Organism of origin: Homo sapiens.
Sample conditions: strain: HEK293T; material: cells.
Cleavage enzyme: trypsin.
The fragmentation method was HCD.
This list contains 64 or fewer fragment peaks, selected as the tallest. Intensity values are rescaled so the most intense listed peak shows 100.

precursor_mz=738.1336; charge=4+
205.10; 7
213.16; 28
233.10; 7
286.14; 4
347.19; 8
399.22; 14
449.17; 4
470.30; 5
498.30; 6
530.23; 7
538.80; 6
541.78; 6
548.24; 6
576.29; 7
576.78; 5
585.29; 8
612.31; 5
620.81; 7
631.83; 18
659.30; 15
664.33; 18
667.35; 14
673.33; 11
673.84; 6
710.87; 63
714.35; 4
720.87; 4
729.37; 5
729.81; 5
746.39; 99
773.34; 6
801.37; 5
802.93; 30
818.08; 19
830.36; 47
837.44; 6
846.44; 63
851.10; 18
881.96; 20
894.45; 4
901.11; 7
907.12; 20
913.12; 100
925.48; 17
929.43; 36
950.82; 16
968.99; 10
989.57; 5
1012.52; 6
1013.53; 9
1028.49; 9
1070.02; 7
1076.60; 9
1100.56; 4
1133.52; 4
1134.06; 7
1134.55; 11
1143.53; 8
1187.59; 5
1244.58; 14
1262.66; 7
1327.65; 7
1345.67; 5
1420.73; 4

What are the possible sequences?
{"VLGEVGKQDSSSASLASAGESTGKKEVAEK": "confident"}

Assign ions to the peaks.
213.16: b2 | 286.14: int GEV | 347.19: y3 | 399.22: b4 | 470.30: a5 | 498.30: b5 | 538.80: y10++ | 541.78: b11-H2O++ | 585.29: b12-H2O++ | 620.81: b13-H2O++ | 631.83: y12++ | 664.33: b14-H2O++ | 667.35: y13++ | 673.33: b14++ | 710.87: y14++ | 720.87: b15-H2O++ | 746.39: y15++ | 802.93: y16++ | 818.08: y25+++ | 837.44: y17-H2O++ | 846.44: y17++ | 851.10: y26+++ | 881.96: y18++ | 913.12: y28+++ | 925.48: y19++ | 950.82: y29+++ | 968.99: y20++ | 989.57: y9 | 1012.52: y21++ | 1013.53: b10 | 1070.02: y22++ | 1076.60: y10 | 1100.56: b11 | 1134.06: y23++ | 1187.59: b12 | 1262.66: y12 | 1327.65: b14-H2O | 1345.67: b14 | 1420.73: y14

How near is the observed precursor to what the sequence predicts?
m/z calculated: 738.1307. Resulting error: +3.9 ppm.

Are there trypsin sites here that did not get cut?
3: after K7, K24 and K25.

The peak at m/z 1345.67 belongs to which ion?
That peak, m/z 1345.67, is b14: the first 14 residues (VLGEVGKQDSSSAS), charge 1+.